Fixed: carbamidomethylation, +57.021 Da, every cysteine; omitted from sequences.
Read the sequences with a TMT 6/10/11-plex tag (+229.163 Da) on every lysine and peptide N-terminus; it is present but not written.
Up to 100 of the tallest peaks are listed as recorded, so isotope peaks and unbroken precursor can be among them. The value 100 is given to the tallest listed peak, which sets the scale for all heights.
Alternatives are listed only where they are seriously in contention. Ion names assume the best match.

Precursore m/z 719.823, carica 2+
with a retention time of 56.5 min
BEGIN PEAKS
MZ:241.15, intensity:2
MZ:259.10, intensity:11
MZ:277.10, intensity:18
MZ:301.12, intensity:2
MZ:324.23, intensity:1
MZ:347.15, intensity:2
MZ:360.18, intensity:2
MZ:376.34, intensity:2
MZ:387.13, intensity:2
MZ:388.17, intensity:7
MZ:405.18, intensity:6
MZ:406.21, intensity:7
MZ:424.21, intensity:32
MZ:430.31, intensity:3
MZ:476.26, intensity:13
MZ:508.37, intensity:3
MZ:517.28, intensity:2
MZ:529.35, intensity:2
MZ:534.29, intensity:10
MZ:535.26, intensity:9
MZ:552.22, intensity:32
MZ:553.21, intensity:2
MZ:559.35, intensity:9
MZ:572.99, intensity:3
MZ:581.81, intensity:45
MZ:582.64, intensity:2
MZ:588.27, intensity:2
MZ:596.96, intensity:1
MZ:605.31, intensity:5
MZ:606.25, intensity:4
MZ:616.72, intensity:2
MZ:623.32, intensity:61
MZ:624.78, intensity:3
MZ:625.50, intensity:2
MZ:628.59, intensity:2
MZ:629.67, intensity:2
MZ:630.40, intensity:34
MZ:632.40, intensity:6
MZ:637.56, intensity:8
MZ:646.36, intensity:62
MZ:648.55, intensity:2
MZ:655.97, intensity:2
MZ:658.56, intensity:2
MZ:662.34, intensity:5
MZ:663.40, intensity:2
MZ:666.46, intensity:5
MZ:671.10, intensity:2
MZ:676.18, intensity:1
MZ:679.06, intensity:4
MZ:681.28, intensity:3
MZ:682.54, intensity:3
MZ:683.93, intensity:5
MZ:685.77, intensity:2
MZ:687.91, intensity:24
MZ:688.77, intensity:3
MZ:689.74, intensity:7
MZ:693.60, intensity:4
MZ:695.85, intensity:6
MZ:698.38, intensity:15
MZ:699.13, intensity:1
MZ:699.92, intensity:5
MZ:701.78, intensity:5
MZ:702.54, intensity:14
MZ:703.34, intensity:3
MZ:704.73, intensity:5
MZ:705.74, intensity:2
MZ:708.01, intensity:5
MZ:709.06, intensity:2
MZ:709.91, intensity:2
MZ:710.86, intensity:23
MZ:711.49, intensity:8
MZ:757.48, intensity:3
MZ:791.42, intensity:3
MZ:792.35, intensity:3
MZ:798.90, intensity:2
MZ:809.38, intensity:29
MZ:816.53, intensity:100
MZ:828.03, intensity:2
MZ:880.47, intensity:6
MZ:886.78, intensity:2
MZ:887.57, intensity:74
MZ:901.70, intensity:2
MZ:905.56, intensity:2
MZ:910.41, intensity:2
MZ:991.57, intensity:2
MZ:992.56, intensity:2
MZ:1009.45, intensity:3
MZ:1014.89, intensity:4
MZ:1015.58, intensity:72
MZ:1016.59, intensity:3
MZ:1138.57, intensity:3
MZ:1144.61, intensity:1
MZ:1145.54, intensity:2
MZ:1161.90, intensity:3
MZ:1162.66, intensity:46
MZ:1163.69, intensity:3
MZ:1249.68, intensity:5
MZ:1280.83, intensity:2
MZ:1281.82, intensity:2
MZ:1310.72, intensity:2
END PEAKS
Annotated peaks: 277.10 [y2]; 424.21 [y3]; 552.22 [y4]; 623.32 [y5]; 809.38 [y6]; 880.47 [y7]; 1009.45 [y8]; 1138.57 [y9]; 430.31 [b2]; 559.35 [b3]; 630.40 [b4]; 816.53 [b5]; 887.57 [b6]; 1015.58 [b7]; 1162.66 [b8]; 259.10 [y2-H2O]; 406.21 [y3-H2O]; 534.29 [y4-H2O]; 605.31 [y5-H2O]; 791.42 [y6-H2O]; 792.35 [y6-NH3]; 710.86 [p-H2O²⁺]; 553.21 [y4 13C]; 1016.59 [b7 13C]; 1163.69 [b8 13C]
Call: AEEAWAQM[Oxidation]EE (almost certain)
Chemical formula: C58[13C]4H92N13[15N]O23S
Explained intensity: 61%
Source protein: Eukaryotic elongation factor 2 kinase (EEF2K, O00418)
Protein positions: 716-725
Neutral mass: 1437.631 Da

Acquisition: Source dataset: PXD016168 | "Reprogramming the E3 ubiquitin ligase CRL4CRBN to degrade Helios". The sample was taken from Homo sapiens. Sample details: run type: fraction series; strain: Jurkat; material: cells; health: T-cell acute lymphoblastic leukemia cell line; time: 4 hours; tmt channels: vehicle (DMSO) x3, ALV1 1 µM, ALV2 1 µM; fraction: 21. The peptides come from proteins digested with trypsin. For these measurements the instrument was Orbitrap Fusion Lumos and fragmentation was done by CID. Fragment masses are of low resolution, good to about 0.5 m/z.